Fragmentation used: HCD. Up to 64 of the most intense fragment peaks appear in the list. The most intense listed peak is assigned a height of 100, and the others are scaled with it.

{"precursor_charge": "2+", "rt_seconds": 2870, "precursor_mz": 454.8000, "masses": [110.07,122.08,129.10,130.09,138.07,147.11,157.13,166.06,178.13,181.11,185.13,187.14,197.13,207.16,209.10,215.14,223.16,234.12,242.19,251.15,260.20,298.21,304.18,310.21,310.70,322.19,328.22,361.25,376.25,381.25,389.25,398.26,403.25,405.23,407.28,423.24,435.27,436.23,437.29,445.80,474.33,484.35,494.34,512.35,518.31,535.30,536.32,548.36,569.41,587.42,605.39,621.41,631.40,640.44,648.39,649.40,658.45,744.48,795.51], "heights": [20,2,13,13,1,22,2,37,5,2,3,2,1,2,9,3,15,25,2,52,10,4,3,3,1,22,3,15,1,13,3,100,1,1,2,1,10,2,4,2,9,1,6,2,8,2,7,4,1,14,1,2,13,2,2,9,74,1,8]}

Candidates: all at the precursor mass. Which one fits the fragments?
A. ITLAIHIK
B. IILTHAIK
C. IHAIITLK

Answer C: IHAIITLK. The number of matched b and y ions is 8 for A, 5 for B and 13 for C.

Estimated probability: 99%
Peak annotations:
* 110.07 = H immonium
* 129.10 = y1-H2O+
* 130.09 = y1-NH3+
* 147.11 = y1+
* 157.13 = internal AI-CO
* 181.11 = internal HA-CO
* 185.13 = internal AI
* 187.14 = internal IT-CO
* 197.13 = internal IT-H2O
* 209.10 = internal HA
* 215.14 = internal IT
* 223.16 = a2+
* 242.19 = y2-H2O+
* 251.15 = b2+
* 260.20 = y2+
* 298.21 = internal AII
* 304.18 = b3-H2O+
* 310.21 = internal IIT-H2O
* 322.19 = b3+
* 328.22 = internal IIT
* 361.25 = y3+
* 389.25 = y7-H2O++
* 398.26 = y7++
* 407.28 = a4+
* 435.27 = b4+
* 445.80 = p-H2O++
* 474.33 = y4+
* 548.36 = b5+
* 569.41 = y5-H2O+
* 587.42 = y5+
* 621.41 = a6+
* 631.40 = b6-H2O+
* 640.44 = y6-H2O+
* 649.40 = b6+
* 658.45 = y6+
* 744.48 = b7-H2O+
* 795.51 = y7+